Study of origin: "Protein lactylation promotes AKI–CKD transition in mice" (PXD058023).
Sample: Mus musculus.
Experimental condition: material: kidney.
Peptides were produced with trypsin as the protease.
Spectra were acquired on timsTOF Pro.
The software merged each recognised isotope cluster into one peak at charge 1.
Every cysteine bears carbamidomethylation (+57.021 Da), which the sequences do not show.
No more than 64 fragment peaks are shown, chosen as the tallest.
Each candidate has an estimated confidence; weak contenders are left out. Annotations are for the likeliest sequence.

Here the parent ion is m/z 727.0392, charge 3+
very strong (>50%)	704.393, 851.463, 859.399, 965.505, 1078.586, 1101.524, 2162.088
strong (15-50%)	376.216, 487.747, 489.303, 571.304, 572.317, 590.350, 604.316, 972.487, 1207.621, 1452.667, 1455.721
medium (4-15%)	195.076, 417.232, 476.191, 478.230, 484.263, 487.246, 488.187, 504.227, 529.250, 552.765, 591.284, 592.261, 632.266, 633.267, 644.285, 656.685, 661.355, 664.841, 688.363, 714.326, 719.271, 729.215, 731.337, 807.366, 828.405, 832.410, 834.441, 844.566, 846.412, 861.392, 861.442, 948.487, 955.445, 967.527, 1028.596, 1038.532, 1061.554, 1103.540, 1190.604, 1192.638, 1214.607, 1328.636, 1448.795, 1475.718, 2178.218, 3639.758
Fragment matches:
y3 +QTK: 376.216
y4 +L: 489.303
y5 +T: 590.350
y6 +N: 704.393
y7 +F: 851.463
y8 +N: 965.505
y9 +I: 1078.586
y10 +E: 1207.621
y10(2+): 604.316
b4: 571.304
b5 +C: 731.337
b6 +Q: 859.399
b7 +L: 972.487
b8 +E: 1101.524
b9 +I: 1214.607
b10 +N: 1328.636
b11 +F: 1475.718
y7-17: 834.441
y7-18(2+): 417.232
y8-17: 948.487
y9-17: 1061.554
y10-17: 1190.604
b7-17: 955.445
b7-17(2+): 478.230
internal-QEK[hydroxyisobutyryl]C: 632.266
Best match: VQEK[hydroxyisobutyryl]CQLEINFNTLQTK
Conf.: 0.60
Close rivals: -
Measured neutral mass: 2178.096 Da